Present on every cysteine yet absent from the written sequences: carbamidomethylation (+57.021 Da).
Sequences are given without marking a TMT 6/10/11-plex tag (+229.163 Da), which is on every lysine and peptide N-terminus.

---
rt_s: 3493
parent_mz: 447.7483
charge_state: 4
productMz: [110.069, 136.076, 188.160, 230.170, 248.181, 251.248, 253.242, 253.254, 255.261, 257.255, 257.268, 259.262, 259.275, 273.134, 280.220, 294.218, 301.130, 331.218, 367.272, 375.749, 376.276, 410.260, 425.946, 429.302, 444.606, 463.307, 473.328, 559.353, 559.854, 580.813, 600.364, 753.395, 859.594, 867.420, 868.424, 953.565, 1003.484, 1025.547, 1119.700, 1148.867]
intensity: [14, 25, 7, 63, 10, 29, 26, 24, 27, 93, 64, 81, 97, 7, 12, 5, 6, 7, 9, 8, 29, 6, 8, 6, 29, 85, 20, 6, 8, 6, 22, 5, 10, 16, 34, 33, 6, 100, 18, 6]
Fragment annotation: y1 = 376.276; y2 = 463.307; y3 = 600.364; b1 2+ = 294.218; b2 2+ = 375.749; b4 = 1025.547; Y immonium = 136.076; whole tag = 230.170
Interpretation: KYCDYHSK (confidence 99%)
Chemical formula: C72[13C]12H129N16[15N]3O21S | Calculated monoisotopic mass: 1786.9645 Da | Mass error: -0.2 ppm | Measured neutral mass: 1786.964 Da | Residues the ladder does not order: C3-D4

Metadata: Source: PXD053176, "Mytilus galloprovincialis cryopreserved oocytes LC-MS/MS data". Organism of origin: Mytilus galloprovincialis. Sample conditions: material: oocytes; multiplexed conditions: seawater control, DMSO 1.5 M, ethylene glycol 1.5 M, each cryoprotectant with flash freezing or monitored slow freezing; fraction: 6. Protease used: trypsin. Note that the instrument was LTQ Orbitrap Elite.